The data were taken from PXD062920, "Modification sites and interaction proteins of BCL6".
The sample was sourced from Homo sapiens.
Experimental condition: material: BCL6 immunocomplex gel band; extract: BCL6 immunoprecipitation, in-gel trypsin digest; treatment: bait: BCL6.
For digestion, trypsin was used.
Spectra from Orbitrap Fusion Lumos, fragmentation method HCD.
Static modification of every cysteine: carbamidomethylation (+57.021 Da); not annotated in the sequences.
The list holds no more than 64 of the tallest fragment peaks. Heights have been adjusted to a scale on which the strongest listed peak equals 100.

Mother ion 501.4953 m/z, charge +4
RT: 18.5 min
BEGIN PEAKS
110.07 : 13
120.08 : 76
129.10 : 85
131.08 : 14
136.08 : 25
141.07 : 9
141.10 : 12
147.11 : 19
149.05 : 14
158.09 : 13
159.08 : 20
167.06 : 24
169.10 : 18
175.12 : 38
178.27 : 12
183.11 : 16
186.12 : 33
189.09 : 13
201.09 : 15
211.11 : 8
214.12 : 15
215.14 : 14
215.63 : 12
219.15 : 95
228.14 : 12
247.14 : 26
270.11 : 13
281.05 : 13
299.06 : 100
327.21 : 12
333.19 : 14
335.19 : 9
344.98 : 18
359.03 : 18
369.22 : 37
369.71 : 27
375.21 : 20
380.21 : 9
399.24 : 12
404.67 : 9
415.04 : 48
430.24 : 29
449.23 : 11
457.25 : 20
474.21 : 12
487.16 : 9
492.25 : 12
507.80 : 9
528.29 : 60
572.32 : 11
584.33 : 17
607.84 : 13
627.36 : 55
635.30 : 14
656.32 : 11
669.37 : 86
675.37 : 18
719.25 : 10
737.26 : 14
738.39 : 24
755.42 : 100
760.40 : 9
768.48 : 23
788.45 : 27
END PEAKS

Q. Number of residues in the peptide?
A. Peptide length = 19 residues.

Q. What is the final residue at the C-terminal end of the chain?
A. Residue: arginine (R).

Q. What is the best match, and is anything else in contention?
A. SDM[+15.9949]HYSVAEGLKPAAPSAR (very strong, 98%)

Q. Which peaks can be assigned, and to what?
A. 110.07 (imm(H)), 136.08 (imm(Y)), 158.09 (y1-NH3), 175.12 (y1), 215.63 (y4++), 333.19 (y3), 335.19 (y7++), 399.24 (y8++), 430.24 (y4), 487.16 (b4), 572.32 (y6), 584.33 (y12++), 669.37 (y7), 719.25 (b6-H2O), 737.26 (b6)

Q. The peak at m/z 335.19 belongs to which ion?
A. Assignment for m/z 335.19: y7++, i.e. the last 7 residues (PAAPSAR), charge 2+.

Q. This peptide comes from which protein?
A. B-cell lymphoma 6 protein (BCL6, P41182), residues 271 to 289.

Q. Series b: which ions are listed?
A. b4 and b6.